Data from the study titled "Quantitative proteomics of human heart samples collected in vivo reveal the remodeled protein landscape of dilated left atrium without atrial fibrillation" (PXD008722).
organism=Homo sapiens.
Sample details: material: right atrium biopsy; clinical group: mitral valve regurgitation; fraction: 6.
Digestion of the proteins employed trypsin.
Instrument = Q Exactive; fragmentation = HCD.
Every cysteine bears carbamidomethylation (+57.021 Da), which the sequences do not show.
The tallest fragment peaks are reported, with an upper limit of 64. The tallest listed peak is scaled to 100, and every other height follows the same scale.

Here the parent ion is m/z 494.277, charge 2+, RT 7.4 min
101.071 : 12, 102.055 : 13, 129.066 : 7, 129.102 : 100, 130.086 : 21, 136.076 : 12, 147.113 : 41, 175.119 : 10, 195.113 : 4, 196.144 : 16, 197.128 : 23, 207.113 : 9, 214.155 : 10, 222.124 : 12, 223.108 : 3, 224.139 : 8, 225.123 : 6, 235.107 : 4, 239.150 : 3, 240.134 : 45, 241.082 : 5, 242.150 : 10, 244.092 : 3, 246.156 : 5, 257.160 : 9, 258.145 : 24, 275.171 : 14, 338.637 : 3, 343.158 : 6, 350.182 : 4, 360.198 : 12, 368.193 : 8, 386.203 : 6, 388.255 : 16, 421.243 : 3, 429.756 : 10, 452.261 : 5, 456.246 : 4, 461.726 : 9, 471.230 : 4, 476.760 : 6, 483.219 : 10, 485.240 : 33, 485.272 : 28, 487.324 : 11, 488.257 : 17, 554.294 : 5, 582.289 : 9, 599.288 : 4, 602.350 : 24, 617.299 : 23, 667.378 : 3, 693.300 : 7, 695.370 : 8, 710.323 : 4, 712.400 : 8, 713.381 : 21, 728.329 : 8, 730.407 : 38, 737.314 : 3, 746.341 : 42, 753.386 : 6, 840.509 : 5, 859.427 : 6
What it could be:
* EKQDVLQK: 99%
Elemental formula: C42H74N12O15
Calculated mass: 986.5397 Da
Backbone bonds with an ion: 7 of 7
Precursor neutral mass: 986.539 Da
Peak annotations:
101.071 : 12 "imm. Q", 102.055 : 13 "a1", 129.066 : 7 "unassigned", 129.102 : 100 "y1-H2O", 130.086 : 21 "y1-NH3", 136.076 : 12 "unassigned", 147.113 : 41 "y1", 175.119 : 10 "unassigned", 195.113 : 4 "unassigned", 196.144 : 16 "unassigned", 197.128 : 23 "unassigned", 207.113 : 9 "unassigned", 214.155 : 10 "internal-LQ-CO", 222.124 : 12 "unassigned", 223.108 : 3 "unassigned", 224.139 : 8 "unassigned", 225.123 : 6 "unassigned", 235.107 : 4 "unassigned", 239.150 : 3 "unassigned", 240.134 : 45 "b2-H2O", 241.082 : 5 "unassigned", 242.150 : 10 "internal-LQ", 244.092 : 3 "internal-QD", 246.156 : 5 "unassigned", 257.160 : 9 "y2-H2O", 258.145 : 24 "b2", 275.171 : 14 "y2", 338.637 : 3 "unassigned", 343.158 : 6 "internal-QDV", 350.182 : 4 "unassigned", 360.198 : 12 "unassigned", 368.193 : 8 "b3-H2O", 386.203 : 6 "b3", 388.255 : 16 "y3", 421.243 : 3 "y7-NH3^2", 429.756 : 10 "y7^2", 452.261 : 5 "unassigned", 456.246 : 4 "internal-QDVL", 461.726 : 9 "unassigned", 471.230 : 4 "unassigned", 476.760 : 6 "unassigned", 483.219 : 10 "b4-H2O", 485.240 : 33 "unassigned", 485.272 : 28 "precursor-H2O^2", 487.324 : 11 "y4", 488.257 : 17 "unassigned", 554.294 : 5 "unassigned", 582.289 : 9 "b5-H2O", 599.288 : 4 "unassigned", 602.350 : 24 "y5", 617.299 : 23 "unassigned", 667.378 : 3 "unassigned", 693.300 : 7 "unassigned", 695.370 : 8 "b6-H2O", 710.323 : 4 "unassigned", 712.400 : 8 "y6-H2O", 713.381 : 21 "b6", 728.329 : 8 "unassigned", 730.407 : 38 "y6", 737.314 : 3 "unassigned", 746.341 : 42 "unassigned", 753.386 : 6 "unassigned", 840.509 : 5 "unassigned", 859.427 : 6 "unassigned"